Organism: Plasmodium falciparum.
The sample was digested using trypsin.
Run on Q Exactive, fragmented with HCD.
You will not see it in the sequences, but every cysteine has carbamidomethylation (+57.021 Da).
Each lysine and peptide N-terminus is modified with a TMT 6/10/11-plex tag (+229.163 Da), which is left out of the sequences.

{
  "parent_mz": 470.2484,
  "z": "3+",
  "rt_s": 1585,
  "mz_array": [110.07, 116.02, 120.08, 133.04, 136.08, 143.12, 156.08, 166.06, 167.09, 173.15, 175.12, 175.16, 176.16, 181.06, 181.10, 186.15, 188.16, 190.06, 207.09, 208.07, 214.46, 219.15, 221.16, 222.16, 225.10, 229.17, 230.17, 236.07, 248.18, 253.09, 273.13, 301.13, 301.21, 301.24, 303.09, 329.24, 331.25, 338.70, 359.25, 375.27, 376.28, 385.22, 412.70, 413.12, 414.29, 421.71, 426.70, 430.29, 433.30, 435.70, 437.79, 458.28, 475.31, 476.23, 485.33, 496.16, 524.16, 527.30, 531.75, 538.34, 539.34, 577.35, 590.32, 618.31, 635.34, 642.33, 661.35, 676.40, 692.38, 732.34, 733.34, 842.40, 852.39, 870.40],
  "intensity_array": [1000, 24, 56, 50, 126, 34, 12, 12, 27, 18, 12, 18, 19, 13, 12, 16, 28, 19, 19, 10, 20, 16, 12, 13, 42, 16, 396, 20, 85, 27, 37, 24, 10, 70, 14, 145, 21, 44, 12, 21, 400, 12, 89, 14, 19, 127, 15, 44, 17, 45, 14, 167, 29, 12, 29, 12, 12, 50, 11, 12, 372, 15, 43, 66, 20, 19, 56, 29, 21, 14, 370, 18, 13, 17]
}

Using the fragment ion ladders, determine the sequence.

A neutral mass of 1407.723 Da follows from the precursor at m/z 470.2484 with charge 3+.

y ladder, read from the C-terminal end, beginning with water plus a proton (19.018):
y1 376.28: +357.26 = K(+229.16)
y2 539.34: +163.06 = Y
y3 676.40: +137.06 = H
Last y -> MH+ (whole peptide): 732.33 = residues left unassigned

The b-ion series, read from the N-terminus, with a start of 1.007 (one proton):
b1 329.24: +328.23 = V with the terminal +229.16
b2 458.28: +129.04 = E
b3 618.31: +160.03 = C(+57.02)
b4 733.34: +115.03 = perhaps D
b5 870.40: +137.06 = H
From the last b ion to the whole peptide (MH+ - H2O): 520.32 = a gap (could be K(+229.16) + Y, in either order)

What the steps support is VEC[gap 115.03]HYK; they leave the rest open.

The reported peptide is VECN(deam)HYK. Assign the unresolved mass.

Gap 115.03 -> N(deam) (115.027)
Its calculated mass is 1407.722 Da, and the precursor gives 1407.723.

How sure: confident
Annotation: 110.07 -> imm H; 376.28 -> y1+; 230.17 -> intact tag; 539.34 -> y2+; 733.34 -> b4+; 458.28 -> b2+; 329.24 -> b1+; 136.08 -> imm Y; 301.24 -> a1+; 618.31 -> b3+; 133.04 -> imm C(cam); 435.70 -> b5++; 338.70 -> y3++; 430.29 -> a2+; 590.32 -> a3+; 225.10 -> int N(deam)H-CO; 273.13 -> int HY-CO; 676.40 -> y3+; 253.09 -> int N(deam)H; 301.13 -> int HY; 842.40 -> a5+; 870.40 -> b5+; 426.70 -> b5-H2O++; 413.12 -> int CN(deam)H; 852.39 -> b5-H2O+; 359.25 -> y1-NH3+; 476.23 -> y5++; 531.75 -> y6-H2O++